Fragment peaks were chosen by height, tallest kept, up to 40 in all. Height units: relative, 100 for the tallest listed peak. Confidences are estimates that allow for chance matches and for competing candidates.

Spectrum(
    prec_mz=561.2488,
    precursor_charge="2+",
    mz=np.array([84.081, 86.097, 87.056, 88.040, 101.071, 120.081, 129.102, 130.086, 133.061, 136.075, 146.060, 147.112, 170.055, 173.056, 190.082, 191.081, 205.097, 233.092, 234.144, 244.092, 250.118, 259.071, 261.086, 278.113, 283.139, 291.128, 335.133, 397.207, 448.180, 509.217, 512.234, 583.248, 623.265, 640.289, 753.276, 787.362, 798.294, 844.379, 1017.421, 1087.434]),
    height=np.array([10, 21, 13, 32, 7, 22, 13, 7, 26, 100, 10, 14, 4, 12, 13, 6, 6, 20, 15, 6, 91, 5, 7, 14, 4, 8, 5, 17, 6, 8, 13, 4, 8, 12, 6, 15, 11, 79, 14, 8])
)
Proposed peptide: NYGFQDYSK (very high)
Modified residues: none
Precursor mass error: +0.5 ppm
Backbone bonds with an ion: 7 of 8
Precursor neutral mass: 1120.483 Da
Peak annotations: y1 = 147.112 | y2 = 234.144 | y3 = 397.207 | y4 = 512.234 | y5 = 640.289 | y6 = 787.362 | y7 = 844.379 | b2 = 278.113 | b3 = 335.133 | y1-H2O = 129.102 | y1-NH3 = 130.086 | y5-NH3 = 623.265 | b2-NH3 = 261.086 | a1 = 87.056 | a2 = 250.118 | int. GF = 205.097 | int. QD = 244.092 | int. GFQD = 448.180 | Imm-K-NH3 = 84.081 | Imm-D = 88.040 | Imm-Q = 101.071 | Imm-F = 120.081 | Imm-Y = 136.075

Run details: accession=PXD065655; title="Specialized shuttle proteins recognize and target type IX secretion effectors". Taxon: Flavobacterium johnsoniae. Sample details: strain: CJ1827 (streptomycin-resistant derivative of ATCC 17061); material: cell lysate; medium: Casitone Yeast Extract (CYE); extract: anti-GFP co-immunoprecipitation after DSSO cross-linking. Digestion of the proteins employed trypsin. The experiment used Q Exactive Plus as its mass spectrometer. Where isotope peaks gave a fragment's charge, it was converted to its singly charged m/z.